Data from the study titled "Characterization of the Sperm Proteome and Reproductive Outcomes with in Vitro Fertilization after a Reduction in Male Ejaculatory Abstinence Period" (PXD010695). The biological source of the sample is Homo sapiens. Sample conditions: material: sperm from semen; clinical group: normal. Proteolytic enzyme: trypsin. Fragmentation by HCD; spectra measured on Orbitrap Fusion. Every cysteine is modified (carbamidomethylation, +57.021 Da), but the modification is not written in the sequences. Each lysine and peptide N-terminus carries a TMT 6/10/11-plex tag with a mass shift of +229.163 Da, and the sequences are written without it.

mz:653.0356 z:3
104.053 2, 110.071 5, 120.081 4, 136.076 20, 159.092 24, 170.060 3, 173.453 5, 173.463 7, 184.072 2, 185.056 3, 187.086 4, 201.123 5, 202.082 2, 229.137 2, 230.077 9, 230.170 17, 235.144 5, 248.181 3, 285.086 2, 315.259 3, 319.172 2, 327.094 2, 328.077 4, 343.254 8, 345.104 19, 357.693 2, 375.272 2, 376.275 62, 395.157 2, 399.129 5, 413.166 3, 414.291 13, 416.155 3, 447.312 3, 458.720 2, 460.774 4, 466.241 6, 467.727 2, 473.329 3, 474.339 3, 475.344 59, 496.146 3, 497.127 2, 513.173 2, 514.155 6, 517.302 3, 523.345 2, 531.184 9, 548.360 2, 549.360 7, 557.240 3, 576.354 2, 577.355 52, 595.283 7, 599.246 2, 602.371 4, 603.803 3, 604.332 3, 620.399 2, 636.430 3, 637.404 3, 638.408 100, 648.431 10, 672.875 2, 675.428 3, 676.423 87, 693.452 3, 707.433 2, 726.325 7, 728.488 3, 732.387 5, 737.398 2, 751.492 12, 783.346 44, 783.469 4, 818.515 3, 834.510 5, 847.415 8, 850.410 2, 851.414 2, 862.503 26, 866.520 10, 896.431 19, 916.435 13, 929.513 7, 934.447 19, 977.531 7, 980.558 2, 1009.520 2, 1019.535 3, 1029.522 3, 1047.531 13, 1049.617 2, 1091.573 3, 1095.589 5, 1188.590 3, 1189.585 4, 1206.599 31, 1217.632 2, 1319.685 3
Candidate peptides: {"LAYVWN(deam)NDIYVK": 0.98}
PTMs: deamidation on N6
Calculated mass: 1956.0762 Da
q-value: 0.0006
Source protein: Dipeptidyl peptidase 4 (DPP4, P27487)
Taxon: Homo sapiens
Order taken from the database: none
Marked peaks: 376.275: y1 | 475.344: y2 | 638.408: y3 | 751.492: y4 | 866.520: y5 | 980.558: y6 | 1095.589: y7 | 343.254: b1 | 414.291: b2 | 577.355: b3 | 676.423: b4 | 862.503: b5 | 977.531: b6 | 1091.573: b7 | 1206.599: b8 | 1319.685: b9 | 620.399: y3-H2O | 1188.590: b8-H2O | 315.259: a1 | 549.360: a3 | 648.431: a4 | 834.510: a5 | 202.082: internal-N(deam)N-CO | 230.077: internal-N(deam)N | 345.104: internal-N(deam)ND | 416.155: internal-WN(deam)N | 531.184: internal-WN(deam)ND | 136.076: imm(Y) | 159.092: imm(W) | 230.170: intact tag | 1189.585: b8-H2O M+1